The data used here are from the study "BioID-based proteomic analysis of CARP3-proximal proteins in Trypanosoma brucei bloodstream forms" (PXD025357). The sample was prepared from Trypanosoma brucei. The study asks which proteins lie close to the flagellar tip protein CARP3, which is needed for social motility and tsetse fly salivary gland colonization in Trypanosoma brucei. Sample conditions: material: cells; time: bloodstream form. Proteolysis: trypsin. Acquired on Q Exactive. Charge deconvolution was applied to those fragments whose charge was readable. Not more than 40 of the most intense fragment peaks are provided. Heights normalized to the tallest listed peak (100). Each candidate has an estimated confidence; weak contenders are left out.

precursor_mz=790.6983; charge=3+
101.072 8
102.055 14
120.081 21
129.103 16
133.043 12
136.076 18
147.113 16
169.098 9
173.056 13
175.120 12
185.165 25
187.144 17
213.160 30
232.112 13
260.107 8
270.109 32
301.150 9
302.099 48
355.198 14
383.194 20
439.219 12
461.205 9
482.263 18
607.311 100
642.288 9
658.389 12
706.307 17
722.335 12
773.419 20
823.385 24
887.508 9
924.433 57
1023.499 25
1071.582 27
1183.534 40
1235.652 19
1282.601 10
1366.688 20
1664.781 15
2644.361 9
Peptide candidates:
- DGEVSFAPGDIVC(+57.02)VTTDPAYEK | very strong, 99%
Modified residues: carbamidomethylation on C13
Molecular formula: C103H156N24O38S
Calculated monoisotopic mass: 2369.0733 Da
Precursor error: -0.1 ppm
Bonds covered: 12 of 21
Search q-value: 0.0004
Protein's organism: Trypanosoma brucei
Neutral mass: 2369.073 Da
Stretches of unproven order: D1-G2, V4-A7, P8-I11, P18-A19, Y20-E21
What each peak is: 102.055 imm. E, 120.081 imm. F, 129.103 y1-18, 133.043 imm. C(cam), 136.076 imm. Y, 147.113 y1, 169.098 int(AP), 173.056 b2, 185.165 int(IV-28), 213.160 int(IV), 232.112 int(VC(+57.02)-28), 260.107 int(VC(+57.02)), 270.109 int(PGD), 302.099 b3, 383.194 int(PGDI), 439.219 y3, 461.205 int(PAYE), 482.263 int(PGDIV), 607.311 y5, 706.307 b7, 722.335 y6, 823.385 y7, 924.433 y8, 1023.499 y9, 1183.534 y10, 1282.601 y11, 1664.781 y15